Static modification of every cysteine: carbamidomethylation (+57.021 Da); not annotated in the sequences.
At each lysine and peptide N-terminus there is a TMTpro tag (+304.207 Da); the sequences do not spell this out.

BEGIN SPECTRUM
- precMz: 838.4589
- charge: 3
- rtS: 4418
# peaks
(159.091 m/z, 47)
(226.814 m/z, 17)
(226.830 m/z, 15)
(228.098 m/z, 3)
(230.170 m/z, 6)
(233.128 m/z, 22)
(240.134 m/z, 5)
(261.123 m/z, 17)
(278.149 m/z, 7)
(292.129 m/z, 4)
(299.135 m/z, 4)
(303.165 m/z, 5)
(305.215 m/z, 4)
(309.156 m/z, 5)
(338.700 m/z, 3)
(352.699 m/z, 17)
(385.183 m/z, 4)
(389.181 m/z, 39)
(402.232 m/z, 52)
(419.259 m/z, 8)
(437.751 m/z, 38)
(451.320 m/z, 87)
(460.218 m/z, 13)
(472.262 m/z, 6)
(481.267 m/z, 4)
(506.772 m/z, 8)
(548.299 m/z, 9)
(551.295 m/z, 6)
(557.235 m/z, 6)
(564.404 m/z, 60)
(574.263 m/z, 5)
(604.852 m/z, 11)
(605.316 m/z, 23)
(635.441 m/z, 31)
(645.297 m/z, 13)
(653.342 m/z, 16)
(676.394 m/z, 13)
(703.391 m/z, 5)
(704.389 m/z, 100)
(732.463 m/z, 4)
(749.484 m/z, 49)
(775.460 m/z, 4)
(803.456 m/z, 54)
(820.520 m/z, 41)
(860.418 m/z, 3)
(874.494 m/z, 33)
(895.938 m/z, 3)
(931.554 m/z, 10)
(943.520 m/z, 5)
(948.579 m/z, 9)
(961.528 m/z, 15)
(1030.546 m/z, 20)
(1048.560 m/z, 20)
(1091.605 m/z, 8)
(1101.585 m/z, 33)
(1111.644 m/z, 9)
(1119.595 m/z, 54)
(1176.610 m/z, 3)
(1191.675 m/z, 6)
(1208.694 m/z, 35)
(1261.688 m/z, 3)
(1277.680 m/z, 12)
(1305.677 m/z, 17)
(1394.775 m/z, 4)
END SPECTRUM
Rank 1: NEGVVASSAWPYQANALK
Probability correct: 99%
Elemental formula: C101[13C]14H179N25[15N]4O33
Calculated mass: 2512.3571 Da
Bonds covered: 17 of 17
Observed mass: 2512.355 Da
Peak assignments:
704.389  b(4)
451.320  y(1)
564.404  y(2)
1119.595  b(9)
803.456  b(5)
749.484  y(4)
159.091  Imm-W
820.520  y(5)
389.181  internal PYQ
1208.694  y(8)
1101.585  b(9)-H2O
874.494  b(6)
635.441  y(3)
605.316  b(3)
233.128  internal PY-CO
1030.546  b(8)-H2O
1048.560  b(8)
1305.677  b(10)
261.123  internal PY
961.528  b(7)
460.218  internal PYQA
645.297  internal PYQANA
676.394  a(4)
1277.680  a(10)
604.852  y(8)++
931.554  y(6)-NH3
548.299  b(2)
948.579  y(6)
1111.644  y(7)
1091.605  a(9)
419.259  b(1)
1191.675  y(8)-NH3
574.263  internal PYQAN
943.520  b(7)-H2O
385.183  internal QANA
305.215  whole tag
292.129  internal YQ
732.463  y(4)-NH3
1394.775  y(9)
775.460  a(5)

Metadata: enzyme=trypsin. Acquisition was done on Orbitrap Fusion Lumos.